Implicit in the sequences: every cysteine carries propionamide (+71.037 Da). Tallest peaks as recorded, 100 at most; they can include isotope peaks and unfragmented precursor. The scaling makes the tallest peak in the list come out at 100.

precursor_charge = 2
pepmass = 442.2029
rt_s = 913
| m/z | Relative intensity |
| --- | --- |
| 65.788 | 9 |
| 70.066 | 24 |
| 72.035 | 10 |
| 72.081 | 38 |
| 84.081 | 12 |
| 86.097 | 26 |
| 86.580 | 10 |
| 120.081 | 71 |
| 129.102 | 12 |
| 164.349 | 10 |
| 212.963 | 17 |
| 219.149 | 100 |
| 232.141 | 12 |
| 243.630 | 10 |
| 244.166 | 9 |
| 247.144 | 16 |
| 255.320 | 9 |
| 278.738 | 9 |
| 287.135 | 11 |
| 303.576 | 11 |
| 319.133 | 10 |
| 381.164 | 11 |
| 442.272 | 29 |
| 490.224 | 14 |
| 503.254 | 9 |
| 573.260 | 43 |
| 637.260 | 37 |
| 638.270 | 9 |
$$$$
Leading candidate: FVM(ox)EEGR
Estimated confidence: probable, 95%
Modified residues: oxidation on M3
Molecular formula: C37H58N10O13S
Monoisotopic mass: 882.3906 Da
Matched intensity: 60%
Cleavages seen: 3 of 6
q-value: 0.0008
Neutral mass: 882.391 Da
Order not shown by the fragments: F1-V2, G6-R7
Peak annotations:
72.08  V immonium
120.08  F immonium
219.15  a2
232.14  y2
247.14  b2
287.14  y5-CH4SO++
319.13  y5++
490.22  y4
573.26  y5-CH4SO
637.26  y5

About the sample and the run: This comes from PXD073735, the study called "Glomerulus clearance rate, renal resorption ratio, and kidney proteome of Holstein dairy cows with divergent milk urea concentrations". The sample was obtained from Bos taurus. The sample: strain: German Holstein; material: kidney cortex and medulla; medium: total mixed ration, 15% crude protein. Digestion was done with trypsin. MS/MS acquired on Q Exactive HF.